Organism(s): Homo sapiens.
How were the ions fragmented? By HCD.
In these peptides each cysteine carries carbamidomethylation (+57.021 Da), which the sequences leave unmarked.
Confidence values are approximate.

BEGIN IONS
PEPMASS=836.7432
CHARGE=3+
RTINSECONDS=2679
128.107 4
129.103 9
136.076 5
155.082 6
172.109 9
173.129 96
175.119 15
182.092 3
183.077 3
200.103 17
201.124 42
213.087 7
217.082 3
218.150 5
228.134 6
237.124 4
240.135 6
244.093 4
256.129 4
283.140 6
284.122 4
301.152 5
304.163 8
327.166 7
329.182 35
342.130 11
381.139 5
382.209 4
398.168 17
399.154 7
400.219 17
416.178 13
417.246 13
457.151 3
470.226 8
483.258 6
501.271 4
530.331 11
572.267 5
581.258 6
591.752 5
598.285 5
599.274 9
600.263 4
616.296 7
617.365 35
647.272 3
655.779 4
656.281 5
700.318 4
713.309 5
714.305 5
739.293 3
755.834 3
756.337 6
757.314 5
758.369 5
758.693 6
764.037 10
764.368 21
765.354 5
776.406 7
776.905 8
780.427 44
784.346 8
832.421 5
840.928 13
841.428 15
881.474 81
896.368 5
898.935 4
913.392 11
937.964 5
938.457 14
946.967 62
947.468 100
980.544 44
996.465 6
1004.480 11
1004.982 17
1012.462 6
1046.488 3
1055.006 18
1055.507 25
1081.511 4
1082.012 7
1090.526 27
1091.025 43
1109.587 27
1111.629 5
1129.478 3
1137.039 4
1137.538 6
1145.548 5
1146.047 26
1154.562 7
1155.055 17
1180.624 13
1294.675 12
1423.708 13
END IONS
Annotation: 175.119: y(1) | 304.163: y(2) | 417.246: y(3) | 530.331: y(4) | 617.365: y(5) | 780.427: y(6) | 881.474: y(7) | 980.544: y(8) | 1109.587: y(9) | 1180.624: y(10) | 1294.675: y(11) | 1423.708: y(12) | 776.406: y(13)^2+ | 840.928: y(14)^2+ | 946.967: y(16)^2+ | 1004.480: y(17)^2+ | 1055.006: y(18)^2+ | 1090.526: y(19)^2+ | 1154.562: y(20)^2+ | 201.124: b(2) | 329.182: b(3) | 400.219: b(4) | 501.271: b(5) | 616.296: b(6) | 700.318: b(13)^2+ | 1046.488: b(19)^2+ | 832.421: y(14)-NH3^2+ | 937.964: y(16)-H2O^2+ | 938.457: y(16)-NH3^2+ | 1081.511: y(19)-H2O^2+ | 1082.012: y(19)-NH3^2+ | 1145.548: y(20)-H2O^2+ | 1146.047: y(20)-NH3^2+ | 382.209: b(4)-H2O | 483.258: b(5)-H2O | 598.285: b(6)-H2O | 599.274: b(6)-NH3 | 755.834: b(14)-H2O^2+ | 756.337: b(14)-NH3^2+ | 173.129: a(2) | 172.109: int QA-CO | 200.103: int QA | 213.087: int DP | 217.082: int TD | 228.134: int VQ | 244.093: int EN | 283.140: int QAT-H2O | 301.152: int QAT | 342.130: int PDE | 416.178: int QATD | 470.226: int PDEK | 713.309: int PDEKEN | 136.076: imm. Y | 776.905: y(13)^2+ isotope | 841.428: y(14)^2+ isotope | 947.468: y(16)^2+ isotope | 1004.982: y(17)^2+ isotope | 1055.507: y(18)^2+ isotope | 1091.025: y(19)^2+ isotope | 1155.055: y(20)^2+ isotope
Candidate peptides: {"TVQATDPDEKENAEVTYSLLER": "99%"}
PTMs: none; Molecular formula: C106H170N28O42; Theoretical neutral mass: 2507.2027 Da; Precursor mass error: +2.0 ppm; Share of listed intensity explained: 82%; Bond coverage: 19 of 21; Protein's organism: Homo sapiens